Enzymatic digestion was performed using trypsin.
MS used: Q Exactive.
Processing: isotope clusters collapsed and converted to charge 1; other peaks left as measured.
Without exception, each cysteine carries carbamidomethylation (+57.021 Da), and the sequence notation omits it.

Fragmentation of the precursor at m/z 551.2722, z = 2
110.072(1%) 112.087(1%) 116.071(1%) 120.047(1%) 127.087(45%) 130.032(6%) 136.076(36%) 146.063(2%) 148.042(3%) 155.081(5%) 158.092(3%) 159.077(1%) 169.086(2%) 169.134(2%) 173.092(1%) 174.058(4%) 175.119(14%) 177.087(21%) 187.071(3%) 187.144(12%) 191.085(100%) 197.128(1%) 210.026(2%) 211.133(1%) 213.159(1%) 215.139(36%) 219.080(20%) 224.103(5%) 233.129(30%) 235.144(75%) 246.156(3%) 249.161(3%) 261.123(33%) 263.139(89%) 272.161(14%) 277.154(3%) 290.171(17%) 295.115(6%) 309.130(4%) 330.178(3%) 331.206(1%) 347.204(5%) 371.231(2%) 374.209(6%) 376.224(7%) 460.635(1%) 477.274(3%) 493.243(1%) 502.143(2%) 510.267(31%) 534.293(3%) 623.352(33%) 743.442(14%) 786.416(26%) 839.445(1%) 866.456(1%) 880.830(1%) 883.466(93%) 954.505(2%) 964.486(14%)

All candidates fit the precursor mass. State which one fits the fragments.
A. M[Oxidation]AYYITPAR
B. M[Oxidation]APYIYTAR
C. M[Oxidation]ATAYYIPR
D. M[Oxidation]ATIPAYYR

Choice B, M[Oxidation]APYIYTAR. Match counts for b and y ions: 5 for A, 9 for B, 4 for C and 4 for D.

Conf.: firm
Fragment matches:
112.087 → imm R-NH3
120.047 → a1
136.076 → imm Y
155.081 → b2-CH4SO
158.092 → y1-NH3
173.092 → TA internal
175.119 → y1
191.085 → a2
219.080 → b2
233.129 → PY-CO internal
246.156 → y2
249.161 → YI-CO internal
261.123 → PY internal
277.154 → YI internal
330.178 → y3-NH3
347.204 → y3
374.209 → PYI internal
493.243 → y4-NH3
510.267 → y4
623.352 → y5
786.416 → y6
883.466 → y7
954.505 → y8